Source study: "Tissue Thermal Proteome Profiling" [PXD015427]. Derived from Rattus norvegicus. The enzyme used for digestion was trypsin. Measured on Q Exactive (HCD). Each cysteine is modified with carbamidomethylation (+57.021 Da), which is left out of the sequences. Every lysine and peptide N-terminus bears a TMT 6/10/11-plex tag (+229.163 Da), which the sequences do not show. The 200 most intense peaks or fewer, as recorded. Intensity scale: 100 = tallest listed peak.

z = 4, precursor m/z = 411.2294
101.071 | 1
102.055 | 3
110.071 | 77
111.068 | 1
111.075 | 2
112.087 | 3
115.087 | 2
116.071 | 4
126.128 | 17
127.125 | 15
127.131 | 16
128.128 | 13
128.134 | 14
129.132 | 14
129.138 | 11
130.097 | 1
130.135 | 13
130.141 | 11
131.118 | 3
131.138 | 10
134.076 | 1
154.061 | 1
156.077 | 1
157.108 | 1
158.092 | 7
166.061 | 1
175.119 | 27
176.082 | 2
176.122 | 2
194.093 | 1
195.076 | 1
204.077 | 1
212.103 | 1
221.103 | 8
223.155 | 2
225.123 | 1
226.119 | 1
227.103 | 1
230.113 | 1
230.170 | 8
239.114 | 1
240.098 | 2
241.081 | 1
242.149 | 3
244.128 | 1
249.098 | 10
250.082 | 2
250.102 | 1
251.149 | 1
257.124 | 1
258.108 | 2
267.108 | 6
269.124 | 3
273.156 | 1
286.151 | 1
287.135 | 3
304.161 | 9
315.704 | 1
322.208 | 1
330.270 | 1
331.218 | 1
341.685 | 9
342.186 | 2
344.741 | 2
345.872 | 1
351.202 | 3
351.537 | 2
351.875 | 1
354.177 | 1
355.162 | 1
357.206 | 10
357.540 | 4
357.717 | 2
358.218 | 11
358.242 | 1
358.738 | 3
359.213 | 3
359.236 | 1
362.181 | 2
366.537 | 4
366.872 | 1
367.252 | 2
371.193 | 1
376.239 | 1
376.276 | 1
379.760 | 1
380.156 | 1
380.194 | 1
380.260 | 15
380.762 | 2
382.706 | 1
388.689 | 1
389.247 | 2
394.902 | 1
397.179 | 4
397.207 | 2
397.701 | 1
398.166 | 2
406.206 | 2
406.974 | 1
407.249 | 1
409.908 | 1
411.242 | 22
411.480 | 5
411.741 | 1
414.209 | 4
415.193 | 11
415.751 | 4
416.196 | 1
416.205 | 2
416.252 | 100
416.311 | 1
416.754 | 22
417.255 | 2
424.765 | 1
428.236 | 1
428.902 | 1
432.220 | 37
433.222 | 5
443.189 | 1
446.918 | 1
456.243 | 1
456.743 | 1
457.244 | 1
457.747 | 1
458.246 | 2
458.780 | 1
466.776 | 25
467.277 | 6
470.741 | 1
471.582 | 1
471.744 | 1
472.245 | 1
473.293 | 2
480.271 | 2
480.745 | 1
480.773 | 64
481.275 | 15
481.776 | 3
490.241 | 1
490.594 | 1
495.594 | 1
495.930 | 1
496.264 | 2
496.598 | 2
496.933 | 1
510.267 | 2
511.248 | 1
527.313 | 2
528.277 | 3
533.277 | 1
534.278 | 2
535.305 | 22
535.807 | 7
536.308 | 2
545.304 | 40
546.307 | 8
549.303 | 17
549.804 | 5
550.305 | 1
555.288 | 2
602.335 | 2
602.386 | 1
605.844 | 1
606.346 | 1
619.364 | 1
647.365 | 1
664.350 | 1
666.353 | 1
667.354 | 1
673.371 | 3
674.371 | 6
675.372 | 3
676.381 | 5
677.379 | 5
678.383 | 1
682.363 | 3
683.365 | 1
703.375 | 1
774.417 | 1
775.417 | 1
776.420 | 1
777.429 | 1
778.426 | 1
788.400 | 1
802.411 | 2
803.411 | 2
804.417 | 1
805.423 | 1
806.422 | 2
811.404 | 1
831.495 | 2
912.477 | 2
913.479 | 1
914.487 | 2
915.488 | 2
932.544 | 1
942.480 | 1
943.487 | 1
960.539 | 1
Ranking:
1. EKDEHLQER (confident, 99%)
PTMs: only the fixed ones; Mass error: -0.2 ppm; Explained intensity: 71%; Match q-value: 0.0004; Source protein: Golgin subfamily A member 4 (Golga4, Q5U4E6); Organism: Rattus norvegicus
Annotated peaks:
101.071,immonium Q
102.055,immonium E
110.071,immonium H
111.075,immonium H 13C
112.087,immonium R-NH3
126.128,reporter
127.125,reporter
127.131,reporter
128.128,reporter
128.134,reporter
129.132,reporter
129.138,reporter
130.135,reporter
130.141,reporter
131.138,reporter
157.108,y1-H2O+
158.092,y1-NH3+
175.119,y1+
176.122,y1+ 13C
223.155,int HL-CO
230.113,int QE-CO
230.170,cleaved tag
239.114,int EH-CO
240.098,int QE-H2O
242.149,int LQ
249.098,int EH-H2O
250.102,int EH-H2O 13C
251.149,int HL
258.108,int QE
267.108,int EH
273.156,y4++
286.151,y2-H2O+
287.135,y2-NH3+
304.161,y2+
331.218,a1+
341.685,y5++
342.186,y5++ 13C
358.738,b2++
359.213,b1+
359.236,b2++ 13C
362.181,int EHL-H2O
366.537,b5+++
366.872,b5+++ 13C
371.193,int LQE
380.194,int EHL
406.206,y6++
406.974,p-NH3++++
407.249,b3-H2O++
414.209,y3-H2O+
415.193,y3-NH3+
416.196,y3-NH3+ 13C
416.252,b3++
416.754,b3++ 13C
417.255,b3++ 13C2
432.220,y3+
433.222,y3+ 13C
446.918,b7+++
473.293,int KD
480.773,b4++
481.275,b4++ 13C
481.776,b4++ 13C2
528.277,y4-NH3+
545.304,y4+
546.307,y4+ 13C
549.303,b5++
549.804,b5++ 13C
550.305,b5++ 13C2
602.335,int KDE
605.844,b6++
606.346,b6++ 13C
664.350,y5-H2O+
682.363,y5+
683.365,y5+ 13C
811.404,y6+
831.495,b3+
932.544,a4+
960.539,b4+